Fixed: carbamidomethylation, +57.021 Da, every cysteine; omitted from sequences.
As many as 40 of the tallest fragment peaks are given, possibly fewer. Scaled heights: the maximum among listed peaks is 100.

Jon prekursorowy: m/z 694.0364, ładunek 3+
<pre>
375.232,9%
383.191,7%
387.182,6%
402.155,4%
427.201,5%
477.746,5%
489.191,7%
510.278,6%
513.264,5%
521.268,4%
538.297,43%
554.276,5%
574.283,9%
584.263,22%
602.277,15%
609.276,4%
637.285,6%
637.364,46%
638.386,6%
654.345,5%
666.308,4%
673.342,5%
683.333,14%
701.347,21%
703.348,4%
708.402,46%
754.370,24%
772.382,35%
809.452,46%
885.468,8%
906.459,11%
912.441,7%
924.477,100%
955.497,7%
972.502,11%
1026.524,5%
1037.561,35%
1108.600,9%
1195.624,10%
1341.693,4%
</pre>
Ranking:
1. TGQDSLVALSAIDTAVYSLR | confident, 99%
Modifications: none
Chemical formula: C90H150N24O32
Theoretical neutral mass: 2079.0848 Da
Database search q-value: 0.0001
Precursor neutral mass: 2079.087 Da
Stretches of unproven order: T1-D4, S18-R20
Ion assignments: 375.23 -> y3+, 402.16 -> b4+, 489.19 -> b5+, 510.28 -> y9-H2O++, 521.27 -> y4-NH3+, 538.30 -> y4+, 574.28 -> a6+, 584.26 -> b6-H2O+, 602.28 -> b6+, 637.36 -> y5+, 683.33 -> b7-H2O+, 701.35 -> b7+, 708.40 -> y6+, 754.37 -> b8-H2O+, 772.38 -> b8+, 809.45 -> y7+, 885.47 -> b9+, 906.46 -> y8-H2O+, 924.48 -> y8+, 972.50 -> b10+, 1037.56 -> y9+, 1108.60 -> y10+, 1195.62 -> y11+

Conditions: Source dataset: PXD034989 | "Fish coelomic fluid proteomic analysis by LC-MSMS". Protease: trypsin. Spectrometer: timsTOF Pro.